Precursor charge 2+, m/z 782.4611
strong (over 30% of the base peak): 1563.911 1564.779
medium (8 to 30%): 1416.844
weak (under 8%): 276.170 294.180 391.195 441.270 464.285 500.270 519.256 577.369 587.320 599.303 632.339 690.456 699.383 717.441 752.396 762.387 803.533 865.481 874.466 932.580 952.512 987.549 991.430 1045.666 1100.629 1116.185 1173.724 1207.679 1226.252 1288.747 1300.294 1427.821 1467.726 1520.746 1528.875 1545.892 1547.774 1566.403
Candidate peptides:
- FKDQLELLLGLFK: 0.99
Modified residues: none | Calculated mass: 1562.9072 Da | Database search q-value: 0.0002 | From protein: Protein-lysine N-trimethyltransferase SMYD5 (Smyd5, Q3TYX3) | Residues: 212-224 | Species: Mus musculus | Precursor neutral mass: 1562.908 Da | Order taken from the database: G10-L11, F12-K13
Interpreted peaks: 294.180 y2 +FK | 464.285 y4 +GL | 577.369 y5 +L | 690.456 y6 +L | 803.533 y7 +L | 932.580 y8 +E | 1045.666 y9 +L | 1173.724 y10 +Q | 1288.747 y11 +D | 1416.844 y12 +K | 276.170 b2 +FK | 391.195 b3 +D | 519.256 b4 +Q | 632.339 b5 +L | 874.466 b7 +EL | 987.549 b8 +L | 1100.629 b9 +L | 1563.911 precursor

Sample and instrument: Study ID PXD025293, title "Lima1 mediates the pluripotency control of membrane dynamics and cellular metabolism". The sample was taken from Mus musculus. Sample details: treatment: proximity-dependent biotinylation of Lima1 interactors; extract: anti-biotin antibody enrichment of biotinylated peptides. Protease for the digest: trypsin. The experiment used timsTOF Pro as its mass spectrometer. The software merged each recognised isotope cluster into one peak at charge 1.